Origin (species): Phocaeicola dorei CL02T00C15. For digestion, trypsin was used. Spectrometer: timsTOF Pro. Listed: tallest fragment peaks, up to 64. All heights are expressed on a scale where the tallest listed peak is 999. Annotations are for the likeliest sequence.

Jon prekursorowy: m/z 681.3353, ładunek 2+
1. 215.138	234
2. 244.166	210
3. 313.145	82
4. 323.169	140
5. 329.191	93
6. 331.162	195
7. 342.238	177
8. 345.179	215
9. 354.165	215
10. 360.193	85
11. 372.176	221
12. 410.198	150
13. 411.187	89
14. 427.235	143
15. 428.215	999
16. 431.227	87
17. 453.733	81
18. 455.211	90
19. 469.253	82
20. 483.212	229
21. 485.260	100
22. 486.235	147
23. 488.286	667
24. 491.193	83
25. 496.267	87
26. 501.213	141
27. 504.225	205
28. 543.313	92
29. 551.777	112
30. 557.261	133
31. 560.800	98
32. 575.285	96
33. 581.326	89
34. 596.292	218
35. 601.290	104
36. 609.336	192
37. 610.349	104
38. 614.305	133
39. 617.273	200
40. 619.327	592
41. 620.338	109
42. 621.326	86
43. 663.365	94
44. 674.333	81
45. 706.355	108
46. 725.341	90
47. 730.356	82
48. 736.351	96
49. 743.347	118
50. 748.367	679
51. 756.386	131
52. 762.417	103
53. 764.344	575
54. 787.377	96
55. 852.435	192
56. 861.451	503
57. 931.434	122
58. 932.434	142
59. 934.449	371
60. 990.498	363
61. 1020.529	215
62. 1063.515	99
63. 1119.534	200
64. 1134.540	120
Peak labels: {"619.327": "y5+", "706.355": "y6+ +S", "934.449": "y8+ +EV", "1063.515": "y9+ +E", "1134.540": "y10+ +A", "428.215": "b4+", "557.261": "b5+ +E", "743.347": "b7+ +VS", "410.198": "b4-H2O+", "411.187": "b4-NH3+", "725.341": "b7-H2O+"}
What it could be:
1) NLAEEVSNMINK (0.45)
2) NIAEEVSNMINK (0.45)